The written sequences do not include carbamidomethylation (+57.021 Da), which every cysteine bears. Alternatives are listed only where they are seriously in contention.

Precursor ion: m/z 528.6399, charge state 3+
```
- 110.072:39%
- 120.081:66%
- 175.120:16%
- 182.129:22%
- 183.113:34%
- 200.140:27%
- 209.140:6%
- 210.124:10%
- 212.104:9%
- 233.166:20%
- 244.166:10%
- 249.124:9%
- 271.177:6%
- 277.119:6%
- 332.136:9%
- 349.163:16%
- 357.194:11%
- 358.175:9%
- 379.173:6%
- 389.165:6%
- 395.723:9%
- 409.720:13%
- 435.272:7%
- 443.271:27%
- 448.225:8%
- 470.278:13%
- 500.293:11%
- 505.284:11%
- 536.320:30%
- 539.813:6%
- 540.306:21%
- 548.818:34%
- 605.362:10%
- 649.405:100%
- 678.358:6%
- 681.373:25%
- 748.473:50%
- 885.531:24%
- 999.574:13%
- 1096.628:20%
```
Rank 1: QVFLPNHVITFLR
Chance of being right: 0.99
Modified residues: none
Mass error: -0.3 ppm
Intensity explained: 80%
Species: Gibberella zeae
Interpreted peaks: 175.120 is y1 +R; 435.272 is y3 +FL; 536.320 is y4 +T; 649.405 is y5 +I; 748.473 is y6 +V; 885.531 is y7 +H; 443.271 is y7^2; 999.574 is y8 +N; 500.293 is y8^2; 1096.628 is y9 +P; 548.818 is y9^2; 605.362 is y10^2 +L; 271.177 is y2-17; 539.813 is y9-18^2; 540.306 is y9-17^2; 210.124 is b2-18; 357.194 is b3-18; 358.175 is b3-17; 470.278 is b4-18; 681.373 is b6-18; 409.720 is b7-18^2; 200.140 is a2; 212.104 is internal PN; 249.124 is internal TF; 349.163 is internal PNH; 110.072 is H immonium; 120.081 is F immonium

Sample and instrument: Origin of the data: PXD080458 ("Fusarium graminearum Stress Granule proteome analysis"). This sample is of Fusarium graminearum origin. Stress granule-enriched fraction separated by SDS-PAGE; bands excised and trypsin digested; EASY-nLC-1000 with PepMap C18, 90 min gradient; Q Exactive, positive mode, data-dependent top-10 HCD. Recorded for this sample: extract: stress granule-enriched fraction. Digestion was done with trypsin. Analysis was carried out on Q Exactive.